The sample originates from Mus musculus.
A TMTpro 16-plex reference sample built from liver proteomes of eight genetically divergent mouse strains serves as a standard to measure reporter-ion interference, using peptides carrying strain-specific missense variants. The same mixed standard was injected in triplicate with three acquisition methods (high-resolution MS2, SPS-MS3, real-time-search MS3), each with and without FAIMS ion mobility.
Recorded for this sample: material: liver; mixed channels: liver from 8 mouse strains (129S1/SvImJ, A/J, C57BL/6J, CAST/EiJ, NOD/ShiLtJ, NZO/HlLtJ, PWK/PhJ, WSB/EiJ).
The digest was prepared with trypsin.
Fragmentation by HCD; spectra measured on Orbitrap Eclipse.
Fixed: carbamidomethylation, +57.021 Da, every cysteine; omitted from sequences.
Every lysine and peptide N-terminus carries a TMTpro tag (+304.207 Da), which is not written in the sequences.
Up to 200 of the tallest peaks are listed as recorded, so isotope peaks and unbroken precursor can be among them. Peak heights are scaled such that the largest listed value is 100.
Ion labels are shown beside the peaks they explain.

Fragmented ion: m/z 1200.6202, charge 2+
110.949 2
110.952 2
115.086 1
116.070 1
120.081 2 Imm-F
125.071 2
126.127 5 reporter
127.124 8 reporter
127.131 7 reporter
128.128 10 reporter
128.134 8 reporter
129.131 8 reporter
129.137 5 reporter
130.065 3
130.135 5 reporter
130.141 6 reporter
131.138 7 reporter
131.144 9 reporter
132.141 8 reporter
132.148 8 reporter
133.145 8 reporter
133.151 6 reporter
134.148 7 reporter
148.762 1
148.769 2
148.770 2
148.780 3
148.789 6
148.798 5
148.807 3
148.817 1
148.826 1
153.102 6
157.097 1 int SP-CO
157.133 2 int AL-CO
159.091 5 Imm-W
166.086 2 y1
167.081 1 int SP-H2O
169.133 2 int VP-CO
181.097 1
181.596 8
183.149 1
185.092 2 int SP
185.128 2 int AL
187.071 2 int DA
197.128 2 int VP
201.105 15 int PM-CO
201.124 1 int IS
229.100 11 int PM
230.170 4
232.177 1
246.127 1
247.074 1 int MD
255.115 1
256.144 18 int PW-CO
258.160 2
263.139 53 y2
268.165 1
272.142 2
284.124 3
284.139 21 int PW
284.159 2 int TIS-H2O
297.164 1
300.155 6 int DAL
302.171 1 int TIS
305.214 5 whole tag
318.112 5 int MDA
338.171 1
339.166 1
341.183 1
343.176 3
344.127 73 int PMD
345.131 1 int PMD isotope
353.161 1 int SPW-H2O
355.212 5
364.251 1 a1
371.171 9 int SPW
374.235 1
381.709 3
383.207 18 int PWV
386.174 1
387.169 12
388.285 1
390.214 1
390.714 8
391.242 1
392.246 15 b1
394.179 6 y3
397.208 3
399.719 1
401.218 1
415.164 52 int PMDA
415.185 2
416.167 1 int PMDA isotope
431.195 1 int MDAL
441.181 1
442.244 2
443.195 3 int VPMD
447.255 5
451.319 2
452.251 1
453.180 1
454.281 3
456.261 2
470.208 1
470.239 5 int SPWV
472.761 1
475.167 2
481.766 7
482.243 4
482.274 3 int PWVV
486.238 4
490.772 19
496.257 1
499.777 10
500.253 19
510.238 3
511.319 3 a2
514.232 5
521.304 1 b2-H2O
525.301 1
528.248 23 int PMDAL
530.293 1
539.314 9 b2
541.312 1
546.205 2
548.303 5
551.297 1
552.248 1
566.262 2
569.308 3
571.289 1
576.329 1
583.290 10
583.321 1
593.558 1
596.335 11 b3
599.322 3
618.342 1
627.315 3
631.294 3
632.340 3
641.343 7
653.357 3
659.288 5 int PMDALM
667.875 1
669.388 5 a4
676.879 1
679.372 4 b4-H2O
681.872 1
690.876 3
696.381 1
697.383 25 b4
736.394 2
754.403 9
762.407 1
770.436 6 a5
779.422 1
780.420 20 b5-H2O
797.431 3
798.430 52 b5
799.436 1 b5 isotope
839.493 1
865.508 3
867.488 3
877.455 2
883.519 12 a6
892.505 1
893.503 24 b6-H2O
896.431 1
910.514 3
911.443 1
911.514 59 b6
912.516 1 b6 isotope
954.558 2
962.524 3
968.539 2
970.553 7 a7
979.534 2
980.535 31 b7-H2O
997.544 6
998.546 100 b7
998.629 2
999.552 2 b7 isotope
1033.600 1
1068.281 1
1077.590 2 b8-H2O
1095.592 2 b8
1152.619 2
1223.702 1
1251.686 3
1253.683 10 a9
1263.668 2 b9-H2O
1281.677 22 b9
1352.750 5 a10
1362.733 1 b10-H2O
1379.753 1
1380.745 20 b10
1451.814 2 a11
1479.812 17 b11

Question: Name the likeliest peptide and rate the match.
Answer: SFGTTISPWVVPMDALMPF
Probability: 99%